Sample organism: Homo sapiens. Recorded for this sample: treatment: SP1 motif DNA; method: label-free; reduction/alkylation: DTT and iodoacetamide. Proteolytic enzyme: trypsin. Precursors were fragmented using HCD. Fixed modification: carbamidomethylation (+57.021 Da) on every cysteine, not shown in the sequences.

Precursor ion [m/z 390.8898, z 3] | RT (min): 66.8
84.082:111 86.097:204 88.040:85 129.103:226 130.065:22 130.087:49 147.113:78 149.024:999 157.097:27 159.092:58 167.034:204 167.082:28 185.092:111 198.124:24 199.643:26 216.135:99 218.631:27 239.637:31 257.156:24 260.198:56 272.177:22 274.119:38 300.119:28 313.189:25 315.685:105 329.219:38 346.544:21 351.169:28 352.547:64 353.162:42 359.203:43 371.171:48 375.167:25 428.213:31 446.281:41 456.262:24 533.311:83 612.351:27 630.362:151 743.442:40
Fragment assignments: 147.113: y1; 260.198: y2; 446.281: y3; 533.311: y4; 630.362: y5; 315.685: y5++; 743.442: y6; 352.547: y9+++; 300.119: b3; 428.213: b4; 129.103: y1-H2O; 130.087: y1-NH3; 612.351: y5-H2O; 88.040: a1; 185.092: a2; 313.189: PSK internal; 329.219: SKI internal; 353.162: PSW-H2O internal; 371.171: PSW internal; 84.082: K-NH3 immonium; 86.097: L/I immonium; 159.092: W immonium
Proposed peptides:
  DPSKIPSWLK, very high
Chemical formula: C55H87N13O15; Precursor mass error: +2.7 ppm; Bond coverage: 8 of 9; Precursor neutral mass: 1169.648 Da; Stretches of unproven order: P2-S3